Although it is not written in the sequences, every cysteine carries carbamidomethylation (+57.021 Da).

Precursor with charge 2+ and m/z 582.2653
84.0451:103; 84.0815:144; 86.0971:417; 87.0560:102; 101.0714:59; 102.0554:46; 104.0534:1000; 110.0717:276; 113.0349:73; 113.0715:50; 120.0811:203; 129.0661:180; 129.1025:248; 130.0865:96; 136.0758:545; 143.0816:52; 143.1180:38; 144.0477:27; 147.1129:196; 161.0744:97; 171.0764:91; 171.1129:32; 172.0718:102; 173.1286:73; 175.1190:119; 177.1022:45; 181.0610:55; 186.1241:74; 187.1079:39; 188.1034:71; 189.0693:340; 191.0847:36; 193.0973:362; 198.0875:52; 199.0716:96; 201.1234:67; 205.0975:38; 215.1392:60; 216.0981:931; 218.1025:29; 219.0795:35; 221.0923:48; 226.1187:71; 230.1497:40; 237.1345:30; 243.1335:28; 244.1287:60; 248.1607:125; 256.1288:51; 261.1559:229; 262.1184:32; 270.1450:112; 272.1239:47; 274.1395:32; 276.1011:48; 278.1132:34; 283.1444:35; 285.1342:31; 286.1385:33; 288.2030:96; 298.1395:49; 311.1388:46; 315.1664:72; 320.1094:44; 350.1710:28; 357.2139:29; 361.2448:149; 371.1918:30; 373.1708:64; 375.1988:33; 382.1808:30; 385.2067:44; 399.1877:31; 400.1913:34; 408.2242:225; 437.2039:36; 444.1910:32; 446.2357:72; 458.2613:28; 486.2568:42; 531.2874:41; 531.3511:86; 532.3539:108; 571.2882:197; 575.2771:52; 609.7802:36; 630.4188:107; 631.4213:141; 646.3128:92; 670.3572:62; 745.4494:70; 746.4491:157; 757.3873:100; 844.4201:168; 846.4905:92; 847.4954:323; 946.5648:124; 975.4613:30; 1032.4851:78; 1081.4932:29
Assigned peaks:
147.1129	y1
261.1559	y2
408.2242	y3
571.2882	y4
670.3572	y5
757.3873	y6
844.4201	y7
975.4613	y8
1032.4851	y9
189.0693	b2
320.1094	b3
129.1025	y1-H2O
130.0865	y1-NH3
244.1287	y2-NH3
161.0744	a2
256.1288	internal SSV-H2O
274.1395	internal SSV
276.1011	internal GMS
350.1710	internal SVY
437.2039	internal SSVY
84.0815	immonium K-NH3
87.0560	immonium N
104.0534	immonium M
120.0811	immonium F
136.0758	immonium Y
Peptide matches: {"MGMSSVYFNK": "almost certain"}
PTMs: none
Error: +0.8 ppm
Explained intensity: 39%
Bond coverage: 9 of 9
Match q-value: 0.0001
Protein's organism: Dicentrarchus labrax
Order not fixed by the main ion series: none
Further peaks fit a co-eluting peptide: TNVTDVGILTK, 2+, precursor 580.83. Ions: b2 216.0981, y2 248.1607, b3 315.1664, y3 361.2448, y5 531.3511, y6 630.4188, y7 745.4494, y8 846.4905

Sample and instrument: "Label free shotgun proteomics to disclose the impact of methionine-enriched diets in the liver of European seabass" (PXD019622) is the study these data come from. The sample originates from Dicentrarchus labrax. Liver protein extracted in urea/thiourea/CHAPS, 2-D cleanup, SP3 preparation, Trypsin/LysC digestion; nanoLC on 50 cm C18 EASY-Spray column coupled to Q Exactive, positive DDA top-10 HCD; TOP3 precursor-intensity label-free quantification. Sample details: material: liver; time: 85 days of feeding. Protein digestion was performed with trypsin. Analysis was carried out on Q Exactive.